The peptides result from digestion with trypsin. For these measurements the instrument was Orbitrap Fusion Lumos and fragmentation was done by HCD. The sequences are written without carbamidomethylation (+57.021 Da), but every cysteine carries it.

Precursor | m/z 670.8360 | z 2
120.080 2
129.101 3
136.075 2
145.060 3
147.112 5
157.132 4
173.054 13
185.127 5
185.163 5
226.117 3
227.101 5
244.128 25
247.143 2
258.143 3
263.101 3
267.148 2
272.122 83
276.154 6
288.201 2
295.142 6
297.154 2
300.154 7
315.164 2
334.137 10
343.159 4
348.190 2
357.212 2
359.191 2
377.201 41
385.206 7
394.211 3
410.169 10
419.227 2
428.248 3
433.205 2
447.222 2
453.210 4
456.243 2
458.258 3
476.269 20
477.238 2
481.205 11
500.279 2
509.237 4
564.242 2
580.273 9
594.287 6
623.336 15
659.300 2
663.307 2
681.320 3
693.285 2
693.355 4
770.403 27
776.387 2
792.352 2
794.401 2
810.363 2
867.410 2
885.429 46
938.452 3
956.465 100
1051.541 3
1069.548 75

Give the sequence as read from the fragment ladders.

Converting the precursor at m/z 670.8360 (2+) to neutral mass gives 1339.657 Da.

y series, read from the C-terminus, beginning at water plus a proton (19.018):
y1 147.112: +128.094 = K
y2 276.154: +129.042 = E
y3 377.201: +101.047 = T
y4 476.269: +99.068 = V
y5 623.336: +147.067 = F
y6 770.403: +147.067 = F
y7 885.429: +115.026 = D
y8 956.465: +71.036 = A
y9 1069.548: +113.083 = L/I
From: last y ion; to: whole peptide (MH+); difference: 271.12 = a gap consistent with D + R

b series | from N-terminus | start H+ (1.007):
b2 173.054: +172.047 = a gap consistent with D + G
b3 272.122: +99.068 = V
b4 385.206: +113.084 = L/I
b5 456.243: +71.037 = A

That gives [172.047]VLADFFVTEK; these steps do not settle the rest. Read L as L or I.

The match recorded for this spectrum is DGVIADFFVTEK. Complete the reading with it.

Gap 172.047 -> DG (172.048)
Its calculated mass is 1339.666 Da, and the precursor gives 1339.657.

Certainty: 99%
Fragment annotation:
147.112 → y1
276.154 → y2
377.201 → y3
476.269 → y4
623.336 → y5
770.403 → y6
885.429 → y7
956.465 → y8
1069.548 → y9
173.054 → b2
272.122 → b3
385.206 → b4
456.243 → b5
129.101 → y1-H2O
258.143 → y2-H2O
359.191 → y3-H2O
458.258 → y4-H2O
938.452 → y8-H2O
1051.541 → y9-H2O
145.060 → a2
244.128 → a3
357.212 → a4
428.248 → a5
157.132 → int. IA-CO
185.127 → int. IA
247.143 → int. FV
263.101 → int. DF
267.148 → int. FF-CO
295.142 → int. FF
300.154 → int. IAD
334.137 → int. ADF
348.190 → int. FVT
394.211 → int. FFV
410.169 → int. DFF
447.222 → int. IADF
481.205 → int. ADFF
509.237 → int. DFFV
120.080 → immonium F